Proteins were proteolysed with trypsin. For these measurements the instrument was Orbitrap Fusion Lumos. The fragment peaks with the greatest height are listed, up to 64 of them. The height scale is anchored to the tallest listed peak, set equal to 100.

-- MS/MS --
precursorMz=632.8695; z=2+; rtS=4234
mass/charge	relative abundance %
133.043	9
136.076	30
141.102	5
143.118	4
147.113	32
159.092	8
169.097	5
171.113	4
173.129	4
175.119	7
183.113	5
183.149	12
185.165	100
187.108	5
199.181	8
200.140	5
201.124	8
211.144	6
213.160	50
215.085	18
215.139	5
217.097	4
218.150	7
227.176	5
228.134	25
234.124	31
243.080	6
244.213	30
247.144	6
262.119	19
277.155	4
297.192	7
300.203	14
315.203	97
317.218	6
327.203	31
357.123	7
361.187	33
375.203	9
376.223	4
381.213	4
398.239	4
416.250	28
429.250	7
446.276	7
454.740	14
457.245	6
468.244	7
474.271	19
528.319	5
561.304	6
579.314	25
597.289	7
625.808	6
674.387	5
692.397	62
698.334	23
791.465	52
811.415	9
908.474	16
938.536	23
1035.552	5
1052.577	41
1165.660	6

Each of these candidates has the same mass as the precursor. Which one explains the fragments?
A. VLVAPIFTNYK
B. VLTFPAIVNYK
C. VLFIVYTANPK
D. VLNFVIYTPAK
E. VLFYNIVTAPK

Selected: D, VLNFVIYTPAK. b and y ions matched to peaks: 4 for A, 4 for B, 5 for C, 13 for D and 6 for E.

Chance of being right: 99%
Fragment matches: imm Y = 136.076, int(PA-CO) = 141.102, y1 = 147.113, int(PA) = 169.097, a2 = 185.165, y2-H2O = 200.140, y2-NH3 = 201.124, b2 = 213.160, y2 = 218.150, int(LN) = 228.134, int(NF-CO) = 234.124, int(FV) = 247.144, int(NF) = 262.119, int(IY) = 277.155, y3-H2O = 297.192, y3 = 315.203, b3 = 327.203, int(NFV) = 361.187, int(LNF) = 375.203, int(VIY) = 376.223, y4-H2O = 398.239, y4 = 416.250, a4 = 446.276, b4-NH3 = 457.245, b4 = 474.271, y5-H2O = 561.304, y5 = 579.314, y6-H2O = 674.387, y6 = 692.397, y7 = 791.465, y8 = 938.536, y9-NH3 = 1035.552, y9 = 1052.577, y10 = 1165.660